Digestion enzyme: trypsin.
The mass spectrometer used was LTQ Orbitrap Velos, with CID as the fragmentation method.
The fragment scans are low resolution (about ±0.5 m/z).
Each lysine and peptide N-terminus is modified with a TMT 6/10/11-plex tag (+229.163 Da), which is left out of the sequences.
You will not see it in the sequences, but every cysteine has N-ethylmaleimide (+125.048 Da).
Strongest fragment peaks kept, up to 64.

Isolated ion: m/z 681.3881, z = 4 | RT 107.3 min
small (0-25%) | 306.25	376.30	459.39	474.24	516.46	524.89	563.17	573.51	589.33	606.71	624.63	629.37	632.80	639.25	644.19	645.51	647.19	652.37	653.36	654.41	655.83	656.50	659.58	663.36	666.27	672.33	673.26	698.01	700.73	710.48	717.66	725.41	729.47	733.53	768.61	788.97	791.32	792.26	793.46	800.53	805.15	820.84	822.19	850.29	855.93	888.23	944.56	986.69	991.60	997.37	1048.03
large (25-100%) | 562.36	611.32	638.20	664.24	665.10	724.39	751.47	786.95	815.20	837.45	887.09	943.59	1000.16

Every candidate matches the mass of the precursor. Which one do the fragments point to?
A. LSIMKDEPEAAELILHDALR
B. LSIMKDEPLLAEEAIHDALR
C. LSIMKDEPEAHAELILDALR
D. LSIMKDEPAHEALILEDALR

A: LSIMKDEPEAAELILHDALR. Matches (b and y ions) = 16 for A, 11 for B, 12 for C and 9 for D.

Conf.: 99%
Matched peaks:
474.24  y4
611.32  y5
724.39  y6
837.45  y7
516.46  b5++
638.20  b7++
751.47  b9++
786.95  b10++
887.09  b12++
943.59  b13++
1000.16  b14++
788.97  y14++ or b17+++
725.41  y6 iso1